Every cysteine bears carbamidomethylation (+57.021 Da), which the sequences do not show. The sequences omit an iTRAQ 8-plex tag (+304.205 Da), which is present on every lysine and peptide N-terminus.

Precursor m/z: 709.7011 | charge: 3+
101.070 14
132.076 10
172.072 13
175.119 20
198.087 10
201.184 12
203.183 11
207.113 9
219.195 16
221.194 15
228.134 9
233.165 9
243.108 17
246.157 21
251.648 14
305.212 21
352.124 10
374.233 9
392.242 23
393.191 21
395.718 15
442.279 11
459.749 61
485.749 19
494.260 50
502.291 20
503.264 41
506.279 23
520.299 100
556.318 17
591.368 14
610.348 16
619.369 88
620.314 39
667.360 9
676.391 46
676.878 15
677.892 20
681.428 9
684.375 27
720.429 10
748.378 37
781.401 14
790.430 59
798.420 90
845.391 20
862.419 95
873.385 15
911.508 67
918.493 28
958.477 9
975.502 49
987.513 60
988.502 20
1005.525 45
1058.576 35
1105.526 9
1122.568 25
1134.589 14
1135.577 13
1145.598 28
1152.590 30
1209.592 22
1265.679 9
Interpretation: SQVGNQSFLNQNLM[Oxidation]AR (confidence 0.99)
Modified residues: oxidation on M14 | Formula: C82[13C]7H147N28[15N]O29S | Calculated monoisotopic mass: 2126.0845 Da | Precursor error: -1.4 ppm | Share of listed intensity explained: 78% | Backbone bonds with an ion: 15 of 15 | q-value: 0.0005 | Species: Phaeodactylum tricornutum
Peaks accounted for: 101.070 is Q immonium, 172.072 is int. GN, 175.119 is y1, 228.134 is int. QV, 243.108 is int. NQ, 246.157 is y2, 305.212 is intact tag, 392.242 is b1, 393.191 is y3, 442.279 is y4-CH4SO, 502.291 is b2-H2O, 503.264 is int. FLNQ, 506.279 is y4, 520.299 is b2, 556.318 is y5-CH4SO, 591.368 is a3, 619.369 is b3, 620.314 is y5, 676.391 is b4, 684.375 is y6-CH4SO, 748.378 is y6, 790.430 is b5, 798.420 is y7-CH4SO, 845.391 is y7-NH3, 862.419 is y7, 911.508 is y8-CH4SO, 918.493 is b6, 958.477 is y8-NH3, 975.502 is y8, 987.513 is b7-H2O, 988.502 is b7-NH3, 1005.525 is b7, 1058.576 is y9-CH4SO, 1122.568 is y9, 1134.589 is b8-H2O, 1135.577 is b8-NH3, 1145.598 is y10-CH4SO, 1152.590 is b8, 1209.592 is y10, 1265.679 is b9

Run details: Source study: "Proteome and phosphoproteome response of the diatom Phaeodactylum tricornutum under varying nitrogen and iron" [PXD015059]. The sample analysed here came from Phaeodactylum tricornutum. Sample details: material: cells. The protease here was trypsin. Measurements were performed with LTQ Orbitrap Velos as the instrument.